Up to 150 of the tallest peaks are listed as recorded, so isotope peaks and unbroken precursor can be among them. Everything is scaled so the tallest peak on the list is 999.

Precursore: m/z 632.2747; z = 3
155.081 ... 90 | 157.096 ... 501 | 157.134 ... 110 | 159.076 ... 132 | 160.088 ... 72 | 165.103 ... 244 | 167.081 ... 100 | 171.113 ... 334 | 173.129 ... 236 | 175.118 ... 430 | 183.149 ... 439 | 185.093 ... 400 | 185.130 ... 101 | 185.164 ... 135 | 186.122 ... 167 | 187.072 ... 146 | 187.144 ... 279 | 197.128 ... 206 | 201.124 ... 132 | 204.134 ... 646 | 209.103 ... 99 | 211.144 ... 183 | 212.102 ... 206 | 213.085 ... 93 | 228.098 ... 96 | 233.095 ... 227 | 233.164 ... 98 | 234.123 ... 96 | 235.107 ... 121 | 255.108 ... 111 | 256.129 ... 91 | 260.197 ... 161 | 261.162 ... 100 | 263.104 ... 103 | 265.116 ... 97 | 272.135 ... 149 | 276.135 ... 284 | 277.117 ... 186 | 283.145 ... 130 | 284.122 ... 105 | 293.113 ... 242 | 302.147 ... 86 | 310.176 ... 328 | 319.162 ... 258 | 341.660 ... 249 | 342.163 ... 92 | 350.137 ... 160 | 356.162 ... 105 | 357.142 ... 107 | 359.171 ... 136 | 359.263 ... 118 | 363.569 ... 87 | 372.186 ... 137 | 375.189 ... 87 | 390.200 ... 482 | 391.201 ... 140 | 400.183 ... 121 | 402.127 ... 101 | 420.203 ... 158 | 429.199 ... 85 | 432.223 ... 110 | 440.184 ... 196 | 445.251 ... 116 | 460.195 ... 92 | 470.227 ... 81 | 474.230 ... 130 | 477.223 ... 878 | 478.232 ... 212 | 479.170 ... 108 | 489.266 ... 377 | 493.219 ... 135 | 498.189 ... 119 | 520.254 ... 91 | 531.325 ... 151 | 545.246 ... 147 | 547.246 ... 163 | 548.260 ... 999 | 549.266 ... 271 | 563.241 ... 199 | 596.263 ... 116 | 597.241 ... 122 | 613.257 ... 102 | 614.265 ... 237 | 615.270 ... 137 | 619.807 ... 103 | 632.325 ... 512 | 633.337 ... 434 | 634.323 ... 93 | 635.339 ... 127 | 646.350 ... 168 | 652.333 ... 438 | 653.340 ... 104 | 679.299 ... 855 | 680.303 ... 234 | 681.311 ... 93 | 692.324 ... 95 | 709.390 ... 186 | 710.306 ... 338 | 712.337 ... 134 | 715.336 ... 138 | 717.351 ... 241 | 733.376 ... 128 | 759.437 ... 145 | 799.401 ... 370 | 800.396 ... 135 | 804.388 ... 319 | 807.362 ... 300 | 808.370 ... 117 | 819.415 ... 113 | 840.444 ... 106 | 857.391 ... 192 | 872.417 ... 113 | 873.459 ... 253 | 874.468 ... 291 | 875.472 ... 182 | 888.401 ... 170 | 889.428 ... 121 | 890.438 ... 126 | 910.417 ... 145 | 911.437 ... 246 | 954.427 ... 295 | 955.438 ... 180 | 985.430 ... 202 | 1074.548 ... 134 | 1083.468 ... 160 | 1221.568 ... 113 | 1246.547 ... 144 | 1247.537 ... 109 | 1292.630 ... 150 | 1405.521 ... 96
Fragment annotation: b2 at 171.113, y1 at 175.118, y2-NH3 at 272.135, internal SDF at 350.137, y3 at 420.203, internal FEY at 440.184, y4-NH3 at 460.195, y4 at 477.223, y5 at 548.260, y5 M+1 at 549.266, y6 at 679.299, y6 M+1 at 680.303, y6 M+2 at 681.311, y7 at 807.362, y7 M+1 at 808.370, y8 at 954.427, y8 M+1 at 955.438, y9 at 1083.468
Peptide: AVSDFEYEFQMAGMNR - near certain
PTMs: none; Formula: C82H119N21O27S2; Theoretical neutral mass: 1893.8026 Da; Precursor mass error: -0.2 ppm; Explained intensity: 23%; Cleavages seen: 9 of 15; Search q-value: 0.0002; Protein's organism: Cupriavidus metallidurans; Measured neutral mass: 1893.802 Da
Probably co-isolated: LPPC(+57.02)HAFFQFYVADGK [z=3] - y2 at 204.134, b2 at 211.144, y3 at 319.162, y4 at 390.200, y5 at 489.266, y6 at 652.333, y7 at 799.401, y11 at 1292.630

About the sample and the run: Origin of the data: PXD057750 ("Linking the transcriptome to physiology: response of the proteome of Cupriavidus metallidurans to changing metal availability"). The biological source of the sample is Cupriavidus metallidurans CH34. Conditions of this sample: medium: Tris-buffered mineral salt medium with sodium gluconate. Protein digestion was performed with trypsin. The instrument in this experiment was Orbitrap Exploris 480; ions were fragmented by HCD.